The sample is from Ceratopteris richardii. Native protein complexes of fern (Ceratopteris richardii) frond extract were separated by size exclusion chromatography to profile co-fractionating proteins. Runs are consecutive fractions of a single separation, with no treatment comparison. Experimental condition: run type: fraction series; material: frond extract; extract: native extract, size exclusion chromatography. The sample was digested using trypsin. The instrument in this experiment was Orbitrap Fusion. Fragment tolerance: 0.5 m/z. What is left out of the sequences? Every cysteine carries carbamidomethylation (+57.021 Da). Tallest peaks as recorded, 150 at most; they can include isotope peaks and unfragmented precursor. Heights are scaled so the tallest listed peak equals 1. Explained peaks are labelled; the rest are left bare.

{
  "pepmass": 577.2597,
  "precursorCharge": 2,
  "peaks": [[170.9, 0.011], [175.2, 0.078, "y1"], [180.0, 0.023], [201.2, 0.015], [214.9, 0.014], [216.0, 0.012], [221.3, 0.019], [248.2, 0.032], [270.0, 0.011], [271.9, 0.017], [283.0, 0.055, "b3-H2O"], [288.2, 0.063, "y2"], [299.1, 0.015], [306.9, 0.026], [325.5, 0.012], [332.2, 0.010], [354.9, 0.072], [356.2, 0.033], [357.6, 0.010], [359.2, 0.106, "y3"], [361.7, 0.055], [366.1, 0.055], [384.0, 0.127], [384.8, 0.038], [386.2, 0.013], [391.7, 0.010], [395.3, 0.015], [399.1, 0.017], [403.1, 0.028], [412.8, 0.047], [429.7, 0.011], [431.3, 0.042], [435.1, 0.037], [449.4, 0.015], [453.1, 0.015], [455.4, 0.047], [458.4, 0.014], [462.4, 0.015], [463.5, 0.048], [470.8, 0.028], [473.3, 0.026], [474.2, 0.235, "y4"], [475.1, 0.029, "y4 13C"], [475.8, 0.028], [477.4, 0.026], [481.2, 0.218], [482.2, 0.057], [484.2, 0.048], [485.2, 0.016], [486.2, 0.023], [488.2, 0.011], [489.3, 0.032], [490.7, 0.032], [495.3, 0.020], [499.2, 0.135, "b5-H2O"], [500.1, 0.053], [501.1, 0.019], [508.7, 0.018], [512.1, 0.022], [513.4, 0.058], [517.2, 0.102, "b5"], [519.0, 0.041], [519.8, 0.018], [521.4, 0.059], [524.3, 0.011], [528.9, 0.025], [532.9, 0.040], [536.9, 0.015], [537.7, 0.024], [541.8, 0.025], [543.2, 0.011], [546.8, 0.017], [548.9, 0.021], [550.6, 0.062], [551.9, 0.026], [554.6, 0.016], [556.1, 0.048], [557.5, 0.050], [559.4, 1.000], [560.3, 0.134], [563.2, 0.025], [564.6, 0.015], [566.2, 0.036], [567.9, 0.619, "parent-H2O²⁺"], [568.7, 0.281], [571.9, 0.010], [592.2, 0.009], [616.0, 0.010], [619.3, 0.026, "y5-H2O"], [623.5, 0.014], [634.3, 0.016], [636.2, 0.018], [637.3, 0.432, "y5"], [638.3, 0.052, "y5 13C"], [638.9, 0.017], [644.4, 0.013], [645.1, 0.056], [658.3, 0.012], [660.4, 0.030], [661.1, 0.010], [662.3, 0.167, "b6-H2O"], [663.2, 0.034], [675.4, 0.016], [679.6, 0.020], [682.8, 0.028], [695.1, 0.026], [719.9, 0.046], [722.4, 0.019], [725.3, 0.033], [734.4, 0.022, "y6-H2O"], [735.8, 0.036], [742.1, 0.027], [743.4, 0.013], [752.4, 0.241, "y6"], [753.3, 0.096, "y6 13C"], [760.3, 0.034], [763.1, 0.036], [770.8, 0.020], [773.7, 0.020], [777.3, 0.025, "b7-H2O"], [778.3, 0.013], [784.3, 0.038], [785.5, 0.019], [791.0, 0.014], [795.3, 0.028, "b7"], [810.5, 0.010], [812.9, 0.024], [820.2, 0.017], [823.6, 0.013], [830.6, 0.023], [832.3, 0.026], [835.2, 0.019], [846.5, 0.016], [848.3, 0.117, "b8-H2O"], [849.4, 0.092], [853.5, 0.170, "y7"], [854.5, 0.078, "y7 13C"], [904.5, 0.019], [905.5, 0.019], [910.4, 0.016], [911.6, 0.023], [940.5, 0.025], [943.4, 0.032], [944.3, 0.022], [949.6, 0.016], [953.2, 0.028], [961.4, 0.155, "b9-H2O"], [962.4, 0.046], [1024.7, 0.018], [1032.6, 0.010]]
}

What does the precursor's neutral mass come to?
1152.505 Da = 2 × (m/z − 1.00728).

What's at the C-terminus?
Arginine [R].

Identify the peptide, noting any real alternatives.
EGNTDYDAIR 99%